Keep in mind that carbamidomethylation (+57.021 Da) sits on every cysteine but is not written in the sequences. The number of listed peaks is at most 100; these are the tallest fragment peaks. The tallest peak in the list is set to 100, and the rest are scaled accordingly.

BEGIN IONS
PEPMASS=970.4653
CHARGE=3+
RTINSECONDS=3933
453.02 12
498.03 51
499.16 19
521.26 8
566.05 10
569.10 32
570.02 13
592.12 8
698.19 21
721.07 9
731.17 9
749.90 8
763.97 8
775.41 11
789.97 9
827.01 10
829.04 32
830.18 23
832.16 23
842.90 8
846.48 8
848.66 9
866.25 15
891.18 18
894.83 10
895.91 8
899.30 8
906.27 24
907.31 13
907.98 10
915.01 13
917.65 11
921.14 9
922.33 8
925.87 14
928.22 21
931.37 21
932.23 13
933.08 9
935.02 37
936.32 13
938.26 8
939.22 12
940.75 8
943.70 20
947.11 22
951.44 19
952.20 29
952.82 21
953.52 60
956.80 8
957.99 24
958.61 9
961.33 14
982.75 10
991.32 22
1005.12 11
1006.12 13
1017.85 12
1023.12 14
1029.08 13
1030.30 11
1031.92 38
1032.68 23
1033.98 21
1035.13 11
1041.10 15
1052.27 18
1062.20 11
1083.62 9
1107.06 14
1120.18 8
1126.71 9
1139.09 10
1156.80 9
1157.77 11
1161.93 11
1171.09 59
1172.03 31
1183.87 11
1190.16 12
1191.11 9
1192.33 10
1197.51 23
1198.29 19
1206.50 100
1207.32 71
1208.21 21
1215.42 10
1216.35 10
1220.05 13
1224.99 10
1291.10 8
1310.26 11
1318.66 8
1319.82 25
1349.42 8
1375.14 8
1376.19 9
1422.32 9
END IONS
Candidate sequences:
1) VAAASAAQCLHAPMVDTWTVMEAPEPR	99%
Modified residues: only the fixed ones
Elemental formula: C125H197N35O39S3
Calculated monoisotopic mass: 2908.3670 Da
Explained intensity: 25%
Bond coverage: 8 of 26
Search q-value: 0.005
Observed mass: 2908.374 Da
Order not shown by the fragments: V1-A6, A7-T17, P24-R27
Assigned peaks:
453.02 → b6-H2O
498.03 → y4
499.16 → y4 13C
569.10 → y5
570.02 → y5 13C
698.19 → y6
829.04 → y7
928.22 → y8
940.75 → b18 2+
991.32 → b19 2+
1041.10 → b20 2+
1171.09 → b22 2+
1206.50 → b23 2+
1215.42 → y10
1220.05 → y21 2+

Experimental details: The digest was prepared with trypsin. MS/MS fragmentation: CID. Fragment masses are of low resolution, good to about 0.5 m/z.